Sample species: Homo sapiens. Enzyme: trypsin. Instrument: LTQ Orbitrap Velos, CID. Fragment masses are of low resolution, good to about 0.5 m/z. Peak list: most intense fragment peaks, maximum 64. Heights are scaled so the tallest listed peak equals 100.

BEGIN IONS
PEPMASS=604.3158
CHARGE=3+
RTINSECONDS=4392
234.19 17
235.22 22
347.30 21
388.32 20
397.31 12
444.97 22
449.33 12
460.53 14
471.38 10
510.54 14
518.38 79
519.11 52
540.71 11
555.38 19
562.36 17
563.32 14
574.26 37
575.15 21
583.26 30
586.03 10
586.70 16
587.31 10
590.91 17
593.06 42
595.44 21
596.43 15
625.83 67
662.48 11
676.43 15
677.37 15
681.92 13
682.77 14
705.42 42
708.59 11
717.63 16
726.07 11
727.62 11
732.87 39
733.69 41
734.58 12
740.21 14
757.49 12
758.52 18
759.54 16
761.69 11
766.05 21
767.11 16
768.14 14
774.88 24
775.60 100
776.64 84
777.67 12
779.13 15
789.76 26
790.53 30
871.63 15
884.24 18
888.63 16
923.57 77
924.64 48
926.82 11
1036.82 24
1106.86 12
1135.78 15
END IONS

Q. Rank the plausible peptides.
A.
- VYDALNVLM(+15.99)AMNIISK, almost certain, 99%

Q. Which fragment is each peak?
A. 234.19 (y2 +SK); 347.30 (y3 +I); 460.53 (y4 +I); 574.26 (y5 +N); 705.42 (y6 +M); 923.57 (y8 +M(+15.99)A); 1036.82 (y9 +L); 519.11 (y9(2+)); 1135.78 (y10 +V); 625.83 (y11(2+) +N); 681.92 (y12(2+) +L); 717.63 (y13(2+) +A); 774.88 (y14(2+) +D); 449.33 (b4); 562.36 (b5 +L); 888.63 (b8 +NVL); 444.97 (b8(2+)); 518.38 (b9(2+) +M(+15.99)); 732.87 (b13(2+)); 789.76 (b14(2+) +I); 757.49 (b7-H2O); 235.22 (a2); 676.43 (b6 or b12(2+)); 758.52 (y7-H2O or b7-NH3); 924.64 (y8 isotope)

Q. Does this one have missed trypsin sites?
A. No, none.

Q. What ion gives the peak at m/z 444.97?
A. mz=444.97; ion=b8(2+); description=the first 8 residues (VYDALNVL), charge 2+

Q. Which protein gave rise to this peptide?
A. Transcription factor Dp-1 (TFDP1, Q14186), residues 169 to 184; it is shared, with other genes numbering 1.

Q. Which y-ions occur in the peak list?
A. y2, y3, y4, y5, y6, y8, y9, y10, y11, y12, y13 and y14.